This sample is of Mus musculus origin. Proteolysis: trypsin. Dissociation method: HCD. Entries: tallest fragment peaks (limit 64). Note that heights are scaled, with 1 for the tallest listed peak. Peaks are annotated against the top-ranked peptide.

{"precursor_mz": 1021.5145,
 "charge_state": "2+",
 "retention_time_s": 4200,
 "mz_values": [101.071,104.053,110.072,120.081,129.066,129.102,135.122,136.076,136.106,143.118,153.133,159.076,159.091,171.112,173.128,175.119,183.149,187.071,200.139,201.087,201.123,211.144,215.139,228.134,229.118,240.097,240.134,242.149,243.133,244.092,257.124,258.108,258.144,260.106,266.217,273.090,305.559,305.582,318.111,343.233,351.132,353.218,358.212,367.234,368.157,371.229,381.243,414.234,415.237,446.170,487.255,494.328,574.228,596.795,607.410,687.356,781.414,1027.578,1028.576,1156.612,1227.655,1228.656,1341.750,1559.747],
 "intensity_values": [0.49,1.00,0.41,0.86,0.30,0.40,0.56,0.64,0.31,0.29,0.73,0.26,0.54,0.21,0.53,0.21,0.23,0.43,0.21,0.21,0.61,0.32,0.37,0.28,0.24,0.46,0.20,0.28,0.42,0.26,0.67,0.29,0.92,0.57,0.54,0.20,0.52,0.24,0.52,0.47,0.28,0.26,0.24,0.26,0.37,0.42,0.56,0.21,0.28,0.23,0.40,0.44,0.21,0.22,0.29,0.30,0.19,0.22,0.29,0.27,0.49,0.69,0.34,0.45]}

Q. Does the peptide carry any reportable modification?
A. Yes, the following: a heavy SILAC label on K17.

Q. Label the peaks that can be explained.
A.
| m/z | ion |
|---|---|
| 153.133 | y1 +K(+6.02) |
| 266.217 | y2 +I |
| 381.243 | y3 +D |
| 494.328 | y4 +L |
| 607.410 | y5 +L |
| 1027.578 | y8 +YQE |
| 1156.612 | y9 +E |
| 1227.655 | y10 +A |
| 187.071 | b2 +DA |
| 318.111 | b3 +M |
| 446.170 | b4 +Q |
| 574.228 | b5 +Q |
| 135.122 | y1-H2O |
| 136.106 | y1-NH3 |
| 159.076 | a2 |
| 101.071 | imm(Q) |
| 104.053 | imm(M) |
| 136.076 | imm(Y) |
| 1228.656 | y10 M+1 |

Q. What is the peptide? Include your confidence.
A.
1. DAMQQQLAEYQELLDIK(+6.02)	0.99

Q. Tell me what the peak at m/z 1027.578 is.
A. What appears at m/z 1027.578 is y8, namely the last 8 residues (YQELLDIK), charge 1+.

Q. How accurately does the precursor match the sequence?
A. Calculated m/z 1021.5139 implies an error of +0.5 ppm.

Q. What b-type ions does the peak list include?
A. b2, b3, b4 and b5.

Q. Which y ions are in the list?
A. y1, y2, y3, y4, y5, y8, y9 and y10.